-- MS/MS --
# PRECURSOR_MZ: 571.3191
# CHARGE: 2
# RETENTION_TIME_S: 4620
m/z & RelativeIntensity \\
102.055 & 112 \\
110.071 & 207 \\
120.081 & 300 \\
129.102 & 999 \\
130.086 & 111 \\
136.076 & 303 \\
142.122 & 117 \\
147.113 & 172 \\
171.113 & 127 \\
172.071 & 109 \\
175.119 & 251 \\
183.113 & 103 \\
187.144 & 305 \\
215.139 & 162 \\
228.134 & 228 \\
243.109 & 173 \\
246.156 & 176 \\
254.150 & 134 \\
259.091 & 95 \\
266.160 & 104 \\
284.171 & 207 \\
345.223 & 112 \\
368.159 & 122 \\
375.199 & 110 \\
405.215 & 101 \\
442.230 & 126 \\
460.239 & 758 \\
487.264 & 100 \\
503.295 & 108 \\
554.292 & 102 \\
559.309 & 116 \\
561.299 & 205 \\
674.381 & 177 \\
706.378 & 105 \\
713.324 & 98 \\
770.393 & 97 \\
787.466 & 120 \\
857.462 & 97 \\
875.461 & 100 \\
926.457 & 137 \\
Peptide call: LNADFALIHK
Confidence in the match: 0.90
Modifications: none
Theoretical neutral mass: 1140.6291 Da
Precursor error: -4.8 ppm
Intensity explained: 32%
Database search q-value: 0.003
Protein: ribose-phosphate diphosphokinase (DPMN_115477, A0A9D4KM13)
Stretches of unproven order: L1-N2, A3-I8
Peak annotations: 147.113 -> y1, 284.171 -> y2, 228.134 -> b2, 129.102 -> y1-H2O, 130.086 -> y1-NH3, 266.160 -> y2-H2O, 110.071 -> immonium H, 120.081 -> immonium F

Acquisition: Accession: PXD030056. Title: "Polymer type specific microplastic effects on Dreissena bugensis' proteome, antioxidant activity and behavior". Material from Dreissena rostriformis bugensis was analysed. Quagga mussels (Dreissena bugensis) were exposed for nine days to microplastic particles of polyamide, polyethylene terephthalate, polystyrene or polylactic acid, or to ground mussel shell as a natural particle control. Behaviour, antioxidant enzyme activity and the digestive gland proteome were compared between exposure groups. Recorded for this sample: material: digestive gland. Digestion enzyme: trypsin. MS/MS acquired on Q Exactive HF-X.